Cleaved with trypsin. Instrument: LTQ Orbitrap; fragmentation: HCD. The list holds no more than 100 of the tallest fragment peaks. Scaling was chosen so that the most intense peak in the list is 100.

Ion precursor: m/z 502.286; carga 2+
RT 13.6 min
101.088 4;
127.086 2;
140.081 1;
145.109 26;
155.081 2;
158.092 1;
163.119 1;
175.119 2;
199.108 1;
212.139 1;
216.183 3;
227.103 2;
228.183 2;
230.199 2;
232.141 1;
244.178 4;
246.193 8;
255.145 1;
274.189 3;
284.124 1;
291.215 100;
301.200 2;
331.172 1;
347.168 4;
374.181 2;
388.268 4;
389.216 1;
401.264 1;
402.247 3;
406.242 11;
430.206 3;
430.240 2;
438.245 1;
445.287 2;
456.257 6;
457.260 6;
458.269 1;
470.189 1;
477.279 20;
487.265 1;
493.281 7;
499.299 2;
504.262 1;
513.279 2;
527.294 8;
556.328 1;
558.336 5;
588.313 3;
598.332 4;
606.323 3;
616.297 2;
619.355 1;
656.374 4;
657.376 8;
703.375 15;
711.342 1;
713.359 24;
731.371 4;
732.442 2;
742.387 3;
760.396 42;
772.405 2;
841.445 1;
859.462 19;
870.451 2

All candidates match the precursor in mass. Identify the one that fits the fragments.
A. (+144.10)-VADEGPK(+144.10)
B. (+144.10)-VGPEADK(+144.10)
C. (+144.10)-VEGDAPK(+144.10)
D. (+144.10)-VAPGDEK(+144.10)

B
b and y ions that find a matching peak: 8 for A, 11 for B, 7 for C and 4 for D.

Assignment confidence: 0.99
Marked peaks: 127.086 GP-CO internal; 145.109 cleaved tag; 155.081 GP internal; 199.108 PE-CO internal; 216.183 a1; 227.103 PE internal; 244.178 b1; 274.189 y1-NH3; 284.124 GPE internal; 291.215 y1; 301.200 b2; 389.216 y2-NH3; 406.242 y2; 477.279 y3; 493.281 precursor-H2O++; 499.299 a4; 527.294 b4; 588.313 y4-H2O; 598.332 b5; 606.323 y4; 703.375 y5; 713.359 b6; 742.387 y6-H2O; 760.396 y6